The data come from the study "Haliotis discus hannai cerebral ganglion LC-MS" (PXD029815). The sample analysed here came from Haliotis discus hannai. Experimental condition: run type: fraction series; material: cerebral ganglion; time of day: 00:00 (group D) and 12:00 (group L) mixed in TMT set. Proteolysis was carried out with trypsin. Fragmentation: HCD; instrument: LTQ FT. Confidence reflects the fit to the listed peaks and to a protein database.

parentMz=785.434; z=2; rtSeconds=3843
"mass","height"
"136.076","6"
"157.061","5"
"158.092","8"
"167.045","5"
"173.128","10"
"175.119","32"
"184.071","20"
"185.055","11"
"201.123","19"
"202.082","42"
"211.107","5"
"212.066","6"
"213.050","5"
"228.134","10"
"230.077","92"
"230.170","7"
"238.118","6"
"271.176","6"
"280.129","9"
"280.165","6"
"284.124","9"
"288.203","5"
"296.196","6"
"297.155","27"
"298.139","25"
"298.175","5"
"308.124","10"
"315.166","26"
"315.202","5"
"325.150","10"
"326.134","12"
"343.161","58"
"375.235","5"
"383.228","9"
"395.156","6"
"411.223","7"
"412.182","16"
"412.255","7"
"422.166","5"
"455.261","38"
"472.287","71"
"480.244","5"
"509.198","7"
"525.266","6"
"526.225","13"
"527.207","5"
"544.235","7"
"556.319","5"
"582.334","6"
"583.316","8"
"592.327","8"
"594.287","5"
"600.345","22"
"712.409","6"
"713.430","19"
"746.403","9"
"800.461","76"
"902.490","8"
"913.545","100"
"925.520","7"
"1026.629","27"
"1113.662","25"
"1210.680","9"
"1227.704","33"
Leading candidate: NDINSIISLQPSLR
Chance of being right: 99%
Modifications: none
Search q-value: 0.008
From protein: Superoxide dismutase (A0A5K5D8C7)
Neutral mass: 1568.853 Da
Residues whose order the peaks leave open: N1-D2
Peaks accounted for: 175.119 -> y1; 288.203 -> y2; 375.235 -> y3; 472.287 -> y4; 600.345 -> y5; 713.430 -> y6; 800.461 -> y7; 913.545 -> y8; 1026.629 -> y9; 1113.662 -> y10; 1227.704 -> y11; 230.077 -> b2; 343.161 -> b3; 544.235 -> b5; 158.092 -> y1-NH3; 271.176 -> y2-NH3; 455.261 -> y4-NH3; 582.334 -> y5-H2O; 583.316 -> y5-NH3; 1210.680 -> y11-NH3; 212.066 -> b2-H2O; 213.050 -> b2-NH3; 325.150 -> b3-H2O; 326.134 -> b3-NH3; 526.225 -> b5-H2O; 527.207 -> b5-NH3; 202.082 -> a2; 315.166 -> a3; 173.128 -> internal SI-CO; 201.123 -> internal SI; 228.134 -> internal IN; 280.165 -> internal PSL-H2O; 298.175 -> internal PSL